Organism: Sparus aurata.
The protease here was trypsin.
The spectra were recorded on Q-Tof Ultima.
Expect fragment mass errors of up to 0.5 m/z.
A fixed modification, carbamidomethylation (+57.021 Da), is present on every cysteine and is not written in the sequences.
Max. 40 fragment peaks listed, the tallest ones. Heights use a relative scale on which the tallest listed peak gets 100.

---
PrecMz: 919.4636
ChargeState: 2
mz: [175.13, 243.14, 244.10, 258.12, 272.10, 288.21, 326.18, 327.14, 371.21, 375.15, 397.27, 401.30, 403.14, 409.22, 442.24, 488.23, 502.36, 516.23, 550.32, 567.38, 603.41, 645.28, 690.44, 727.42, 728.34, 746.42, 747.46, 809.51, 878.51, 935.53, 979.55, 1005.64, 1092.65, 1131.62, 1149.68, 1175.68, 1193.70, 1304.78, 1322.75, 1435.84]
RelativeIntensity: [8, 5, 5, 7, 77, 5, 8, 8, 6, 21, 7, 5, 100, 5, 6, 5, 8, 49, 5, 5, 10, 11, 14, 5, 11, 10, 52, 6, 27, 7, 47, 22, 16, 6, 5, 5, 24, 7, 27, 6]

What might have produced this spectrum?
[+28.0313]-GGEMIETLTMGSTTLIR (confidence 90%)

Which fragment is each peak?
  175.13 y1
  244.10 a3
  272.10 b3
  288.21 y2
  375.15 a4
  401.30 y3
  403.14 b4
  488.23 a5
  502.36 y4
  516.23 b5
  603.41 y5
  645.28 b6
  690.44 y6
  728.34 b7-H2O
  746.42 b7
  747.46 y7
  878.51 y8
  979.55 y9
  1092.65 y10
  1131.62 b11-NH3
  1175.68 y11-H2O
  1193.70 y11
  1304.78 y12-H2O
  1322.75 y12
  1435.84 y13

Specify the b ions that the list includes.
b3, b4, b5, b6 and b7.

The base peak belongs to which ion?
Peak m/z 403.14 -> b4: the first 4 residues (GGEM), charge 1+.

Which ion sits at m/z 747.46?
It is y7 at m/z 747.46: the last 7 residues (GSTTLIR), charge 1+.

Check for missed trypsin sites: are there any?
Missed cleavages: none.